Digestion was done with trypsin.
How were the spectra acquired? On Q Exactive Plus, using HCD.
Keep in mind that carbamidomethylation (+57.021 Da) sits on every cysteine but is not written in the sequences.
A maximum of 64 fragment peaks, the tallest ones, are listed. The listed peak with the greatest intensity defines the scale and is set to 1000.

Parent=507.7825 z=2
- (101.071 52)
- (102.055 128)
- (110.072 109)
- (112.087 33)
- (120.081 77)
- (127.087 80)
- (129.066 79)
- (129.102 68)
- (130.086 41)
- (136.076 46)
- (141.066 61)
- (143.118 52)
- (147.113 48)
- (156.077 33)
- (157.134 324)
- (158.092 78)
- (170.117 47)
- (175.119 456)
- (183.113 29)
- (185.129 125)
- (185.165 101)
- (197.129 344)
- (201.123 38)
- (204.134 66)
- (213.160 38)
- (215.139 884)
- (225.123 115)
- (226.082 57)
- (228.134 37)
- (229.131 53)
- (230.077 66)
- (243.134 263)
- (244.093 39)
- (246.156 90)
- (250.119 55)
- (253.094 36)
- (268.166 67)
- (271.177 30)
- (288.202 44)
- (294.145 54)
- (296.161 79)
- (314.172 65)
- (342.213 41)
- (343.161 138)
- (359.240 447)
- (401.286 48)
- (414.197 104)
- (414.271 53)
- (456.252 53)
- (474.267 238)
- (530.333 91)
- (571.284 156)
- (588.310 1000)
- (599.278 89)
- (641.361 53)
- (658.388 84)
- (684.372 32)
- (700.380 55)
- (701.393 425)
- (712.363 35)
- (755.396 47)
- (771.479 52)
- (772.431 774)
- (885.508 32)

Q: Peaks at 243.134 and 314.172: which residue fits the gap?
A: gap=71.038; residue=alanine (A); residue mass=71.037

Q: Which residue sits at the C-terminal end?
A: The residue is arginine (R).

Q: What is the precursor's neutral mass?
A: Result 1013.550 Da; calc: (m/z − 1.00728) × 2.

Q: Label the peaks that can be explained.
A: 175.12 -> y1, 246.16 -> y2, 359.24 -> y3, 474.27 -> y4, 588.31 -> y5, 701.39 -> y6, 772.43 -> y7, 885.51 -> y8, 243.13 -> b2, 314.17 -> b3, 158.09 -> y1-NH3, 229.13 -> y2-NH3, 342.21 -> y3-NH3, 456.25 -> y4-H2O, 571.28 -> y5-NH3, 684.37 -> y6-NH3, 225.12 -> b2-H2O, 296.16 -> b3-H2O, 102.06 -> a1, 215.14 -> a2, 157.13 -> LA-CO internal, 185.13 -> LA internal, 228.13 -> IN internal, 230.08 -> ND internal, 343.16 -> IND internal, 414.20 -> AIND internal, 112.09 -> imm(R-NH3)

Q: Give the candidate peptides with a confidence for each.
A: ELAINDLAR (0.99)

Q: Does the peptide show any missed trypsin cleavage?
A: No.

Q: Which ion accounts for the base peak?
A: The annotation at m/z 588.310 is y5, which stands for the last 5 residues (NDLAR), charge 1+.

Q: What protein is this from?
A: Efflux transporter periplasmic adaptor subunit (A1356_17820, A0AA91DA86, Methylomonas koyamae), residues 102 to 110.

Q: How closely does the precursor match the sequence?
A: We calculate m/z 507.7826, so the error is -0.1 ppm.